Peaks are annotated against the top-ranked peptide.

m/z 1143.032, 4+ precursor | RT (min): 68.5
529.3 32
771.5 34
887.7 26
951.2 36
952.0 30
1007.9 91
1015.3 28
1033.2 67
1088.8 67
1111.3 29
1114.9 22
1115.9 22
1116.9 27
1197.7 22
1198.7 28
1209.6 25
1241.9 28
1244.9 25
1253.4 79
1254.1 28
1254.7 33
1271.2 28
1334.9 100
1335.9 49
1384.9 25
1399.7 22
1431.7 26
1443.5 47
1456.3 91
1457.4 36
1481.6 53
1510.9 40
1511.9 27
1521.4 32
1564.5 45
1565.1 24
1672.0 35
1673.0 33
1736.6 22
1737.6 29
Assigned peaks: 529.3 y4 | 771.5 y6 | 887.7 b15++ | 951.2 y16++ or b16++ | 1015.3 y17++ | 1033.2 b17++ | 1088.8 y18++ | 1197.7 b20++ | 1209.6 y20++ or b10-H2O | 1253.4 y21++ | 1271.2 b21++ | 1334.9 y22++ | 1384.9 b23++ | 1431.7 y12 | 1456.3 y24++ | 1564.5 y26++ | 1672.0 y28++ | 1736.6 y29++
Likeliest peptide: KPQSYEDHIESQSEDQYSELFQVQEITTDDIDLEPEKR
P(correct): 90%
Could also be: nothing close
Elemental formula: C196H298N50O76
Backbone bonds with an ion: 13 of 37
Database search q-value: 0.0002
Species: Mus musculus
Precursor neutral mass: 4568.099 Da
Order not fixed by the main ion series: K1-I9, S11-Q12, S13-E14, S18-L20, Q22-V23, Q24-I26, T27-D32, L33-E34, P35-R38

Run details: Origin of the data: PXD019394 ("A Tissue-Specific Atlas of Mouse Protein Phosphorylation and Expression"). The sample derives from Mus musculus. Sample details: run type: fraction series; material: brain; extract: whole proteome, in-gel tryptic digest; fraction: 2. For digestion, trypsin was used. Instrument and fragmentation method: LTQ Orbitrap, CID. Fragments were measured at unit resolution, so match them within 0.5 m/z.